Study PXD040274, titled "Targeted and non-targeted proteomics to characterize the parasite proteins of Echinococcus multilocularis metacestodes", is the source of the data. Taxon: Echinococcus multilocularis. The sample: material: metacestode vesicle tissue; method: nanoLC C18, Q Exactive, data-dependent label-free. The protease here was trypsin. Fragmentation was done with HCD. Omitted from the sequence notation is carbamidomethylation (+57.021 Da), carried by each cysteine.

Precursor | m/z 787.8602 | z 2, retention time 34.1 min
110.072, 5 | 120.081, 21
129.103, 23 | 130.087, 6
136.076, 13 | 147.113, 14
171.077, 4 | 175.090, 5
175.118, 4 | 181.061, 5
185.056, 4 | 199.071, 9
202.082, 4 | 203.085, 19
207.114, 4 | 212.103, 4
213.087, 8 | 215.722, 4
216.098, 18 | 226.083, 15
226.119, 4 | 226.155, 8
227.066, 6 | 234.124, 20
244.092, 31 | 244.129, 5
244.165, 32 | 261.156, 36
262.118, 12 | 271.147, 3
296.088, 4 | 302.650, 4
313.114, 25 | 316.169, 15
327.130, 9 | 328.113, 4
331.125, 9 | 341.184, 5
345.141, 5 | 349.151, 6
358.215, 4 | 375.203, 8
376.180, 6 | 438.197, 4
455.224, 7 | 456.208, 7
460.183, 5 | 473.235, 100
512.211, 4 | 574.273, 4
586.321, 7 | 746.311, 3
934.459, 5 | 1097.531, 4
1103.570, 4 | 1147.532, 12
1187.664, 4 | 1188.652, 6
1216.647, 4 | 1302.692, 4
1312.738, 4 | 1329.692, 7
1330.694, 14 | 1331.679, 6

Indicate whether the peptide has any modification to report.
No, none.

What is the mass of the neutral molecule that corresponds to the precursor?
First m/z − 1.00728, then × 2: 1573.706 Da.

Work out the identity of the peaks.
- y1, 147.113
- y2, 261.156
- y3, 376.180
- y4, 473.235
- y5, 586.321
- y8, 934.459
- y9, 1097.531
- b2, 244.092
- b3, 331.125
- y1-H2O, 129.103
- y1-NH3, 130.087
- y2-NH3, 244.129
- y4-H2O, 455.224
- y4-NH3, 456.208
- b2-H2O, 226.083
- b2-NH3, 227.066
- b3-H2O, 313.114
- b4-H2O, 460.183
- a2, 216.098
- int. SN, 202.082
- int. PD, 213.087
- int. NF-CO, 234.124
- int. NF, 262.118
- int. PDN, 327.130
- int. SNF, 349.151
- int. FIP, 358.215
- int. NFI, 375.203
- int. FYSN, 512.211
- imm F, 120.081
- imm Y, 136.076

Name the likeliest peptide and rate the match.
NESFYSNFIPDNK, 99%